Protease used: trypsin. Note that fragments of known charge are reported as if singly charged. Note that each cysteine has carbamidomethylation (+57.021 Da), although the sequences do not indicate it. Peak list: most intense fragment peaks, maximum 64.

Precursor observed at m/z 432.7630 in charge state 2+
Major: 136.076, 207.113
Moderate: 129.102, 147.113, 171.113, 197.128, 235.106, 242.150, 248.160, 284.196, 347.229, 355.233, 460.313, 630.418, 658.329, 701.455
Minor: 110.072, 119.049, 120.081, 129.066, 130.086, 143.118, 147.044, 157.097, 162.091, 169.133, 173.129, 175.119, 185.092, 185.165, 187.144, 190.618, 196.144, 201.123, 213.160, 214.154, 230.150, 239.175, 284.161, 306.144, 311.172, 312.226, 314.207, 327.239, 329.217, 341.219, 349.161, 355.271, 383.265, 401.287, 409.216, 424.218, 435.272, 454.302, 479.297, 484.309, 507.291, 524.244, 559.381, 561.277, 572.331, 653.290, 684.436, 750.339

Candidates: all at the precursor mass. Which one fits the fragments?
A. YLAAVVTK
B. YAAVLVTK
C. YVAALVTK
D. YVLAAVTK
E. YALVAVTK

B. Matches (b and y ions) = 4 for A, 9 for B, 5 for C, 4 for D and 6 for E.

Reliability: near certain
Annotated peaks: 129.10 -> y1-H2O; 130.09 -> y1-NH3; 136.08 -> immonium Y; 143.12 -> AV-CO internal; 147.11 -> y1; 171.11 -> AV internal; 173.13 -> VT-CO internal; 185.17 -> VL-CO internal; 201.12 -> VT internal; 207.11 -> a2; 213.16 -> VL internal; 230.15 -> y2-H2O; 235.11 -> b2; 242.15 -> AAV internal; 248.16 -> y2; 284.20 -> AVL internal; 306.14 -> b3; 312.23 -> VLV internal; 314.21 -> LVT internal; 329.22 -> y3-H2O; 347.23 -> y3; 355.23 -> AAVL internal; 383.27 -> AVLV internal; 460.31 -> y4; 559.38 -> y5; 630.42 -> y6; 701.46 -> y7